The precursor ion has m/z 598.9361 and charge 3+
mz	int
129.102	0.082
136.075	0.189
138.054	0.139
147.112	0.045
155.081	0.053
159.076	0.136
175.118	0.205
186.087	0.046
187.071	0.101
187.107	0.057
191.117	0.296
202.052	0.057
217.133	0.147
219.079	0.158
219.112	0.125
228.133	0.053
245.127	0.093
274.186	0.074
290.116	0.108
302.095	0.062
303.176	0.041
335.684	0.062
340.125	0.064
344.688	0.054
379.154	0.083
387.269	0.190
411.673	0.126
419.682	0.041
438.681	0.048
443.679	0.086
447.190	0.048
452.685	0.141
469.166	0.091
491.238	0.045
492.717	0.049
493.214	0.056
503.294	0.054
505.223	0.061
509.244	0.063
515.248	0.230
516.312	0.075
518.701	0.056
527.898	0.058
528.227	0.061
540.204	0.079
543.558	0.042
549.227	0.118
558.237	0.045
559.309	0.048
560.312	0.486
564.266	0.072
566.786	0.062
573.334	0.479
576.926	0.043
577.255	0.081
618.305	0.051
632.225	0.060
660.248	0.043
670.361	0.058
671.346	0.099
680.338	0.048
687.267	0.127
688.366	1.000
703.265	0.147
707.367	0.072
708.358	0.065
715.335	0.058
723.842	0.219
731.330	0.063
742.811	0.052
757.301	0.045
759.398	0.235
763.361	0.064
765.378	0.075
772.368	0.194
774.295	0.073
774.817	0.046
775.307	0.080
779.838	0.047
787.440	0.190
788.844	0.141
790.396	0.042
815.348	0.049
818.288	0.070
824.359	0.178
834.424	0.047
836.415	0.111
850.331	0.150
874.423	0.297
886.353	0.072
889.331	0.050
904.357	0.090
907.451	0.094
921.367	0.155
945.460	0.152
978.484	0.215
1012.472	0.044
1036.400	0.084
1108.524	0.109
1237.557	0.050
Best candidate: FADSHEYAN(+0.98)ADGELVR - high, 99%
Modifications: deamidation on N9
Formula: C77H111N21O29
Error: +0.5 ppm
Backbone bonds with an ion: 14 of 15
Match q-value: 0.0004
Stretches of unproven order: S4-H5
Peaks accounted for: y1 at 175.12; y2 at 274.19; y3 at 387.27; y4 at 516.31; y5 at 573.33; y6 at 688.37; y6²⁺ at 344.69; y7 at 759.40; y8 at 874.42; y9 at 945.46; y10 at 1108.52; y11 at 1237.56; y13²⁺ at 731.33; y14²⁺ at 788.84; y15²⁺ at 824.36; b2 at 219.11; b6 at 687.27; b7 at 850.33; b8 at 921.37; b9 at 1036.40; b9²⁺ at 518.70; y14-H2O²⁺ at 779.84; y15-H2O²⁺ at 815.35; a2 at 191.12; internal AD-CO at 159.08; internal AD at 187.07; internal N(+0.98)AD at 302.10; internal DSH at 340.13; internal DSHE at 469.17; imm. Y at 136.08

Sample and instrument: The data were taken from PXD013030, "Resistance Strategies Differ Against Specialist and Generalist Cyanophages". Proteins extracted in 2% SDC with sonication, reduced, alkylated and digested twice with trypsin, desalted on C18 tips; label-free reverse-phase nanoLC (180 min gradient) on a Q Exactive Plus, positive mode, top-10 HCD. The digest was prepared with trypsin. Fragmentation = HCD.